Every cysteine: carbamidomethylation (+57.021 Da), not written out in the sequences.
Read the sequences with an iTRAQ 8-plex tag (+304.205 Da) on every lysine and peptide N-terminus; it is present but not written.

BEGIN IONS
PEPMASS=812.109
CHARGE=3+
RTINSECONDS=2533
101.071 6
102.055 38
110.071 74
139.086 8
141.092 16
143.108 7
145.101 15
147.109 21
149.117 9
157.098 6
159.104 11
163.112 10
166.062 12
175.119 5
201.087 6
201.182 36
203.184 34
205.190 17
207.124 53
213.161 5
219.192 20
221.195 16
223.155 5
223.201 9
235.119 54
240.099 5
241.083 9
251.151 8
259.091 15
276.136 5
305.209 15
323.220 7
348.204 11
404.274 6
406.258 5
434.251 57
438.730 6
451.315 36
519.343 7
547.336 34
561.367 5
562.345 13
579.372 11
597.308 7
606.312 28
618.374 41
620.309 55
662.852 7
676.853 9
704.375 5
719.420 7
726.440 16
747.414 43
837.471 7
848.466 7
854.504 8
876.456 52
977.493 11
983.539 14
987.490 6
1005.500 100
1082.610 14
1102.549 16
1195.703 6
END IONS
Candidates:
1. ELAEEEPHLVEQFQK: secure
Mods: only the fixed ones
Formula: C95[13C]14H172N26[15N]2O34
Bonds covered: 14 of 14
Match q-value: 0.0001
Protein: Peroxisomal biogenesis factor 19 (PEX19, A0A8C2NKU4)
Protein positions: 96-110
Taxon: Capra hircus
Order taken from the database: none
Annotated peaks: y1 = 451.315; y2 = 579.372; y3 = 726.440; y4 = 854.504; y5 = 983.539; y6 = 1082.610; y7 = 1195.703; y12^3 = 606.312; b1 = 434.251; b2 = 547.336; b3 = 618.374; b4 = 747.414; b5 = 876.456; b6 = 1005.500; b7 = 1102.549; b8^2 = 620.309; b9^2 = 676.853; y2-H2O = 561.367; y2-NH3 = 562.345; y4-NH3 = 837.471; b6-H2O = 987.490; a1 = 406.258; a2 = 519.343; a4 = 719.420; a5 = 848.466; int. AE = 201.087; int. PH-CO = 207.124; int. LV = 213.161; int. HL-CO = 223.155; int. PH = 235.119; int. HL = 251.151; int. EE = 259.091; int. PHL = 348.204; Imm-Q = 101.071; Imm-E = 102.055; Imm-H = 110.071; whole tag = 305.209

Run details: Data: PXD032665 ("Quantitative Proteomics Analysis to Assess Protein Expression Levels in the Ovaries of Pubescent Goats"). Organism(s): Capra hircus. Recorded for this sample: strain: Anhui white goat; material: ovary; itraq mix: prepubertal and pubertal ovaries. Proteins were cut into peptides with trypsin. Acquisition instrument: Q Exactive HF.